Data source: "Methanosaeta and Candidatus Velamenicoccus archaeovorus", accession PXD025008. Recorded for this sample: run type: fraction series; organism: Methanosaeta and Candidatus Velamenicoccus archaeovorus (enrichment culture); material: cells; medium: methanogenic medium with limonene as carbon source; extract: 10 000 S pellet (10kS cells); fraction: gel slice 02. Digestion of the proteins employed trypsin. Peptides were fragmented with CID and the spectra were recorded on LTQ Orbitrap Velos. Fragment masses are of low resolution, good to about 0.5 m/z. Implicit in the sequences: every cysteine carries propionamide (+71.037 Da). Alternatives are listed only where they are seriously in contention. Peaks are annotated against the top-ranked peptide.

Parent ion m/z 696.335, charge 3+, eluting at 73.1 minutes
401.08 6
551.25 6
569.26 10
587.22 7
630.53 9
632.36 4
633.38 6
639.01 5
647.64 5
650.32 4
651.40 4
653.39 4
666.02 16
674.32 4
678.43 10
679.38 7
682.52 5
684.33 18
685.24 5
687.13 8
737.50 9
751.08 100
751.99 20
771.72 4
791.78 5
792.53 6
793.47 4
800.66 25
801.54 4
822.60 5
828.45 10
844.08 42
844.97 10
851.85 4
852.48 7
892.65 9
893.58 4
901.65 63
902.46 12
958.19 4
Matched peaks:
m/z 650.32: y5+
m/z 737.50: y6+ +S
m/z 852.48: y7+ +D
m/z 630.53: y10++ +MEF
m/z 666.02: y11++ +A
m/z 751.08: y13++ +IG
m/z 800.66: y14++ +V
m/z 844.08: y15++ +S
m/z 901.65: y16++ +D
m/z 958.19: y17++ +L
m/z 401.08: b4+
m/z 587.22: b6+ +SV
m/z 828.45: b9+ +IGA
m/z 632.36: y5-H2O+
m/z 892.65: y16-H2O++
m/z 569.26: b6-H2O+
Best match: N[+0.9840]GLDSVIGAMEFDSPQHLR - 95%
Molecular formula: C89H139N25O31S | Calculated mass: 2085.9790 Da | Share of listed intensity explained: 66% | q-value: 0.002 | Neutral mass: 2085.983 Da